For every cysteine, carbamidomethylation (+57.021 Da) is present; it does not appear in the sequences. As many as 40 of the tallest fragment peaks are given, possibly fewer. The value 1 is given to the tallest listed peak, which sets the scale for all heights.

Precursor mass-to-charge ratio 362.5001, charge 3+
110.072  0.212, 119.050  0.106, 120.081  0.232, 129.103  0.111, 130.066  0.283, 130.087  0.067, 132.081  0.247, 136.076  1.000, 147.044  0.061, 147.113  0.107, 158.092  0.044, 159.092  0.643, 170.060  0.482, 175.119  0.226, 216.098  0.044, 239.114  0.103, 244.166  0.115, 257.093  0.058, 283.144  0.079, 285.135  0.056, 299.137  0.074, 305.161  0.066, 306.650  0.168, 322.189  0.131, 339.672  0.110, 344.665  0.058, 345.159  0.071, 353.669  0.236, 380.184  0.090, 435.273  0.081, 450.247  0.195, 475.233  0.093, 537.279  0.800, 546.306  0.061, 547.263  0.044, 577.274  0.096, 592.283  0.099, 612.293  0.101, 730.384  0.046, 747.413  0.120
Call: YYFHCAPK (0.99)
Modified residues: only the fixed ones
Molecular formula: C52H68N12O12S
Precursor error: -1.4 ppm
Bond coverage: 5 of 7
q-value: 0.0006
Protein's organism: Gallus gallus
Measured neutral mass: 1084.478 Da
Annotation: 110.072 (imm. H) | 120.081 (imm. F) | 129.103 (y1-H2O) | 130.087 (y1-NH3) | 136.076 (imm. Y) | 147.113 (y1) | 244.166 (y2) | 299.137 (a2) | 306.650 (y5++) | 380.184 (y6++) | 475.233 (y4) | 612.293 (y5)

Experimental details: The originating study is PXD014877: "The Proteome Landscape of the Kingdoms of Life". Sample conditions: organism: Gallus gallus; fraction: high-pH fraction 7. The digestion used trypsin. MS/MS on Q Exactive, fragmentation by HCD.